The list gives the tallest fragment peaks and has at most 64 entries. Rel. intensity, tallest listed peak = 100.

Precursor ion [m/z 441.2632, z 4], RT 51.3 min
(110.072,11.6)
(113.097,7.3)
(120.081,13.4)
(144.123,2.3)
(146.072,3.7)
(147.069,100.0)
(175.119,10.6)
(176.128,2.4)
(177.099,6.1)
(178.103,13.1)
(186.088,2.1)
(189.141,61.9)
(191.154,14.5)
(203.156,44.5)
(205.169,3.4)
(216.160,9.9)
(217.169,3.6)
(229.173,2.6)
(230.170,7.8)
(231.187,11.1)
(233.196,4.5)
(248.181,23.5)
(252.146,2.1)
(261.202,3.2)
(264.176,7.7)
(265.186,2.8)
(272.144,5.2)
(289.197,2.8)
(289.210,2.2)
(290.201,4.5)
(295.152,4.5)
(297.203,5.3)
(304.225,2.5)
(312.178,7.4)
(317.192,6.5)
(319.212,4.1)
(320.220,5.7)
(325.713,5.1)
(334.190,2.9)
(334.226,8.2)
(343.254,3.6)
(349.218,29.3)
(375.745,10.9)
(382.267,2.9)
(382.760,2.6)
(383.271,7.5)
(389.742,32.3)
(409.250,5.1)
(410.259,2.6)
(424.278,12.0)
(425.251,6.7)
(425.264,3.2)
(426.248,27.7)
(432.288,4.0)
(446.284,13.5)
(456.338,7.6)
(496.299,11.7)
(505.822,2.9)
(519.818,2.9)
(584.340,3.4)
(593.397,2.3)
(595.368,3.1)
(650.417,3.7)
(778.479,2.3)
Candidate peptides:
#1 (tmt)-LIHGQLFEVAIHR | 99%
Modifications: a TMT 6/10/11-plex tag on the N-terminus
Calculated monoisotopic mass: 1761.0253 Da
Precursor error: -0.9 ppm
Matched intensity: 24%
Bond coverage: 12 of 12
Protein: DUF3386 domain-containing protein (Synpcc7942_2583, Q31K06)
Protein positions: 67-79
Observed mass: 1761.024 Da
Stretches of unproven order: none
Fragment ions:
mz,ion
175.12,y1
312.18,y2
425.26,y3
496.30,y4
595.37,y5
343.25,b1
456.34,b2
593.40,b3
297.20,b3 2+
650.42,b4
325.71,b4 2+
778.48,b5
389.74,b5 2+
446.28,b6 2+
519.82,b7 2+
584.34,b8 2+
295.15,y2-NH3
110.07,immonium H
120.08,immonium F
230.17,intact tag

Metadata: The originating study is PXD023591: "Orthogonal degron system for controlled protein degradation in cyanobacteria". The sample analysed here came from Synechococcus elongatus PCC 7942 = FACHB-805. The study installs and optimizes an orthogonal degron system for inducible, controlled protein degradation in the cyanobacterium Synechococcus elongatus PCC 7942. Proteome-wide effects were assessed by TMT-labelled quantitative proteomics comparing uninduced cultures with cultures induced for 2 h and 4 h, three replicates each, all multiplexed in one run. Sample conditions: strain: PCC 7942; method: TMT labelling, nanoLC-MS/MS Q Exactive HF-X, HCD DDA; mixed conditions: uninduced, 2 h induced, 4 h induced degron system (3 replicates each). Enzyme used for proteolysis: trypsin.